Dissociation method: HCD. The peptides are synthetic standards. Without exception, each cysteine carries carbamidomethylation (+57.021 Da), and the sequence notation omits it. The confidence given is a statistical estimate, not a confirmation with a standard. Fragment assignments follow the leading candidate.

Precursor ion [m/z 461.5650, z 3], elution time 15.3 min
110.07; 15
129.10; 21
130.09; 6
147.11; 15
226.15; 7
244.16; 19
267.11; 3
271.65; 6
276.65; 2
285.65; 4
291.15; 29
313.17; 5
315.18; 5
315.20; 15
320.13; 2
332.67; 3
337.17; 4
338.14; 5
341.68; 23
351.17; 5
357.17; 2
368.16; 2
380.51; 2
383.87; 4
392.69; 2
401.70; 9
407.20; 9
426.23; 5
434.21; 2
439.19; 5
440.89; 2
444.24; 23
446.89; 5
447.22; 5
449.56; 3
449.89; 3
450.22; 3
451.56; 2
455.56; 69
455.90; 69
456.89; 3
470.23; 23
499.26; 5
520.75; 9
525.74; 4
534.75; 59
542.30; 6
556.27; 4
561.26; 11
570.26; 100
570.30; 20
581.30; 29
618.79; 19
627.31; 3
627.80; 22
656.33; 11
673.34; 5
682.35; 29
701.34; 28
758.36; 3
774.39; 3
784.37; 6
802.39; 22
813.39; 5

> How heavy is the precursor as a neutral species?
Result 1381.673 Da; calc: (m/z − 1.00728) × 3.

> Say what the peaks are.
y1+: 147.11
y2+: 244.16
y3+: 315.20
y4+: 444.24
y5+: 581.30
y5++: 291.15
y6+: 682.35
y6++: 341.68
y7+: 813.39
y7++: 407.20
y12++: 656.33
b3+: 315.18
b5+: 499.26
b6+: 570.30
b6++: 285.65
b7+: 701.34
b7++: 351.17
b8+: 802.39
b8++: 401.70
b9++: 470.23
b10++: 534.75
b11++: 570.26
b12++: 618.79
y1-H2O+: 129.10
y1-NH3+: 130.09
y2-H2O+: 226.15
y4-H2O+: 426.23
y6-H2O++: 332.67
b6-H2O++: 276.65
b8-H2O+: 784.37
b8-H2O++: 392.69
b10-H2O++: 525.74
b11-H2O++: 561.26
a6+: 542.30
a7+: 673.34
a8+: 774.39
p-H2O+++: 455.56
int. HE: 267.11
int. HEA-H2O: 320.13
int. HEA: 338.14
int. THE: 368.16
int. THEA: 439.19
imm H: 110.07
p-H2O+++ 13C: 455.90

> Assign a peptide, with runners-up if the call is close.
ASRPSAMTHEAPK
How sure: very strong, 99%

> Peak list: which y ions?
y1, y2, y3, y4, y5, y6, y7 and y12.

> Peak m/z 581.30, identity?
The ion y5+ gives the peak at m/z 581.30; it corresponds to the last 5 residues (HEAPK), charge 1+.

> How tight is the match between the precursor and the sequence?
Theoretical m/z 461.5664; mass error -2.9 ppm.

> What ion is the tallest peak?
The peak at m/z 570.26 is b11++: the first 11 residues (ASRPSAMTHEA), charge 2+.